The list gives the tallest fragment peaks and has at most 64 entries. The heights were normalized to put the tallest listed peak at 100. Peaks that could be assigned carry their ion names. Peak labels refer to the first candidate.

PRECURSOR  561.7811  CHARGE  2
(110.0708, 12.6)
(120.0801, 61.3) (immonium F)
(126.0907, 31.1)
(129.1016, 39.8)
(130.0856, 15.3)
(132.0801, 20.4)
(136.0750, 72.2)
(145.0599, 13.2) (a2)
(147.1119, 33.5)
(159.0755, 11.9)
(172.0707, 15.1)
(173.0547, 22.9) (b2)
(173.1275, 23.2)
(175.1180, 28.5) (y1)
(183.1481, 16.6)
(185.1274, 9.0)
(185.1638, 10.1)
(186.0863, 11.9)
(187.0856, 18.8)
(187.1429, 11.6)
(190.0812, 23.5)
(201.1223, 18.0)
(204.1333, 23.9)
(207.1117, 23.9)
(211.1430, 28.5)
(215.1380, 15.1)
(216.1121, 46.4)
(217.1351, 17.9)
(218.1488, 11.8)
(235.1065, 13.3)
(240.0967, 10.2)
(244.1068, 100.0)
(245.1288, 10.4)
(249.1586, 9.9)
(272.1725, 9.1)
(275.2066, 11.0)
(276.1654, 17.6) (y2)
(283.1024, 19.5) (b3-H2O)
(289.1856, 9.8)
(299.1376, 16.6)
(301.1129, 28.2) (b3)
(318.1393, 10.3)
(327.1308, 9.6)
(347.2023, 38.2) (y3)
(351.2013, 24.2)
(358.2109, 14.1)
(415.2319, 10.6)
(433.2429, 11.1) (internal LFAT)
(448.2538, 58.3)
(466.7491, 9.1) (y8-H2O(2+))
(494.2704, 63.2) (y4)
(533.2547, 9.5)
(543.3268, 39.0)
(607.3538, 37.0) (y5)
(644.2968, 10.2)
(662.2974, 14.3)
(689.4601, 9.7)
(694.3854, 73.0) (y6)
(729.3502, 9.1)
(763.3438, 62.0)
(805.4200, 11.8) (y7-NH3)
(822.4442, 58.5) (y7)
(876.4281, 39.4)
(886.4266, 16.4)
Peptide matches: {"DGQQSLFATR": "99%"}
Modifications: none | Precursor mass error: +1.0 ppm | Explained intensity: 31% | Cleavages seen: 8 of 9 | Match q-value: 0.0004 | Precursor neutral mass: 1121.548 Da

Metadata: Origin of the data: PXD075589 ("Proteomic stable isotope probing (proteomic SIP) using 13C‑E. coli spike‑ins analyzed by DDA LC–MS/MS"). Experimental condition: organism: mouse gut microbiome with Escherichia coli spike-in; material: feces peptides spiked with E. coli peptides; treatment: 13C-labeled E. coli peptide spike-in; dose: 50 atom% 13C. Proteins were subjected to digestion with trypsin. Instrument and fragmentation method: Orbitrap Fusion, HCD.